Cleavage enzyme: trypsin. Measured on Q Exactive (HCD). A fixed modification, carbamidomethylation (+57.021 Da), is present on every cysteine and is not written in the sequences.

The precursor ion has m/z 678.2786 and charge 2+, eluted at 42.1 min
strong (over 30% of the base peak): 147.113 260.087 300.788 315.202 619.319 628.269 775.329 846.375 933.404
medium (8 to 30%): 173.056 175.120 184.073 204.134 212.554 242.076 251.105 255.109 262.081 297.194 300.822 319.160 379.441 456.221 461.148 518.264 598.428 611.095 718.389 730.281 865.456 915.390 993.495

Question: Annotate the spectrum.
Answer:
* 147.113 = y1
* 204.134 = y2
* 319.160 = y3
* 456.221 = y4
* 628.269 = y6
* 775.329 = y7
* 846.375 = y8
* 933.404 = y9
* 173.056 = b2
* 260.087 = b3
* 915.390 = y9-H2O
* 242.076 = b3-H2O

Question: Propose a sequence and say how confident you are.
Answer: DGSYSAFGDHDGK (confidence 99%)

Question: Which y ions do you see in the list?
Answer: y1, y2, y3, y4, y6, y7, y8 and y9.

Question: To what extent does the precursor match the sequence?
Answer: We calculate m/z 678.2786, so the error is +0.1 ppm.